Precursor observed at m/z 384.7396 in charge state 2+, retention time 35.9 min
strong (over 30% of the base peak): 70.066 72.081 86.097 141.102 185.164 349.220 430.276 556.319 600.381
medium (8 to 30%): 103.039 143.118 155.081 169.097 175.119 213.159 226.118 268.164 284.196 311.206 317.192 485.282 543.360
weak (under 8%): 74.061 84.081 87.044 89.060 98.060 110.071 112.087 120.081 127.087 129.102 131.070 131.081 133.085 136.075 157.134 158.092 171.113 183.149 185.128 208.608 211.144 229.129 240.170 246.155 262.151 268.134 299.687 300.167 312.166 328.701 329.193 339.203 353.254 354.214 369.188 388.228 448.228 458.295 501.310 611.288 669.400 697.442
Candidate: APGIIAAR
P(correct): 0.99
Other contenders: none found
Molecular formula: C34H61N11O9; Matched intensity: 68%; Bonds covered: 7 of 7; Protein match: Uncharacterized protein (RAM_39520, A0A9R0P550); Protein positions: 31-38; Organism: Amycolatopsis mediterranei; Stretches of unproven order: none
Peak identities: 70.066 [immonium P]; 86.097 [immonium L/I]; 112.087 [immonium R-NH3]; 127.087 [internal PG-CO]; 141.102 [a2]; 143.118 [internal GI-CO]; 155.081 [internal PG]; 157.134 [internal IA-CO]; 158.092 [y1-NH3]; 169.097 [b2]; 171.113 [internal GI]; 175.119 [y1]; 185.128 [internal IA]; 226.118 [b3]; 229.129 [y2-NH3]; 246.155 [y2]; 268.164 [internal PGI]; 300.167 [y3-NH3]; 311.206 [a4]; 317.192 [y3]; 339.203 [b4]; 349.220 [y7²⁺]; 430.276 [y4]; 543.360 [y5]; 600.381 [y6]
Likely co-fragmented peptide: VLAVGPGR/2 at m/z 384.74, with 213.159 [b2]; 284.196 [b3]; 329.193 [y3]; 485.282 [y5]; 556.319 [y6]; 669.400 [y7]

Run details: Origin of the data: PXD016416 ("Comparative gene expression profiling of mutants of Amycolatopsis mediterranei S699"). Sample origin: Amycolatopsis mediterranei S699. Cells lysed in SDS/DTT buffer with heat-freeze cycles and bead beating, acetone/TCA precipitation, trypsin digestion (in-solution or in-gel), nanoLC C18 reversed-phase with data-dependent MS/MS on an Orbitrap. Experimental condition: material: cells. Digestion enzyme: trypsin. Note that the instrument was Q Exactive.